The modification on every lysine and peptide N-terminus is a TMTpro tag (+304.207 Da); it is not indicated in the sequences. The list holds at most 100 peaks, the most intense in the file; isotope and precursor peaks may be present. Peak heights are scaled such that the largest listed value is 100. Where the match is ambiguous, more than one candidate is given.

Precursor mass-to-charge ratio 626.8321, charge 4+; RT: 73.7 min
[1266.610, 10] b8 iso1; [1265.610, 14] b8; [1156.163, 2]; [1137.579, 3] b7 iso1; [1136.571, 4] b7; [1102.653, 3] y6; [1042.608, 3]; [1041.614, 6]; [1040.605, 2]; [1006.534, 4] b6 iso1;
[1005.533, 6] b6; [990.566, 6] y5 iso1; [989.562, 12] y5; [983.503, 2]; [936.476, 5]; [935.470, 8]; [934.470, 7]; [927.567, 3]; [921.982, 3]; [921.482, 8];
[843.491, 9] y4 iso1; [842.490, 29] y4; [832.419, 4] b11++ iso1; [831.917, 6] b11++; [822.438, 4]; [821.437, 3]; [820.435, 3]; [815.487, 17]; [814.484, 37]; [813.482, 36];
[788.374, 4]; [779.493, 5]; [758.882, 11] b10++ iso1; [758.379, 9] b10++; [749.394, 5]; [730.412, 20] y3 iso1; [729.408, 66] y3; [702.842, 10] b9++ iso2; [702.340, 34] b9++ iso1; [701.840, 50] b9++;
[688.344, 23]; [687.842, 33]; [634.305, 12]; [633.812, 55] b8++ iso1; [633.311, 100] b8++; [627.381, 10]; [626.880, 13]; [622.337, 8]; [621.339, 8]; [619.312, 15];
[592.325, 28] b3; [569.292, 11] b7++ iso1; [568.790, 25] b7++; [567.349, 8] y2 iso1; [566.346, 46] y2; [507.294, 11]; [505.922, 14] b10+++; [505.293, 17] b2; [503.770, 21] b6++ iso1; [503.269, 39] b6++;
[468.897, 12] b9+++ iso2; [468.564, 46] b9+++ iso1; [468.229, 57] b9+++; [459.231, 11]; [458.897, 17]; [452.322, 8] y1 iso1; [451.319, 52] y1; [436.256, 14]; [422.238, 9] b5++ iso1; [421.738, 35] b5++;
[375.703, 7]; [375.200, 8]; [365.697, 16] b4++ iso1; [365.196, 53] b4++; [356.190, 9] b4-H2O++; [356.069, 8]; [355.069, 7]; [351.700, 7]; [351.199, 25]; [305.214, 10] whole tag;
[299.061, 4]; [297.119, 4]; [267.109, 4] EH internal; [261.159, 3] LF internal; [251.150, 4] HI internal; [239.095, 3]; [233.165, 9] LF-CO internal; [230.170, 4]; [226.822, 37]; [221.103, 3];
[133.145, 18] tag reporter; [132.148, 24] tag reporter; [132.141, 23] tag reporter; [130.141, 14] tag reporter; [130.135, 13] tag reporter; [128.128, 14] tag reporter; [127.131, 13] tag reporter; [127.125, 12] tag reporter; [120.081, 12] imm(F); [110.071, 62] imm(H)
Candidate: AESHIYMEHLFIYDK (prob. 0.99)
Mods: only the fixed ones; Chemical formula: C104[13C]14H176N22[15N]4O31S; Calculated mass: 2503.3067 Da; Mass error: -2.9 ppm; Explained intensity: 73%; Cleavages seen: 13 of 14; Observed mass: 2503.299 Da; Order not fixed by the main ion series: A1-E2

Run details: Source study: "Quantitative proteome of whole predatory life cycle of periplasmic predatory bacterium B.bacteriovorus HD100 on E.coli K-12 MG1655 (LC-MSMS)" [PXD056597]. Source species: Bdellovibrio bacteriovorus HD100. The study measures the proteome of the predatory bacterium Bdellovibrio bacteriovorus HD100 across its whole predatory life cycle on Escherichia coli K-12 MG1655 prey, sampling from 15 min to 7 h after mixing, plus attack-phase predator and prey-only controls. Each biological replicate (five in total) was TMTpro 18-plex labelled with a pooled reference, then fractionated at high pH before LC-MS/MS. Experimental condition: strain: HD100 and K-12 MG1655; material: cell pellet; genotype: wild type; medium: Ca/HEPES buffer. Proteins were cut into peptides with trypsin. Acquisition instrument: Orbitrap Fusion Lumos.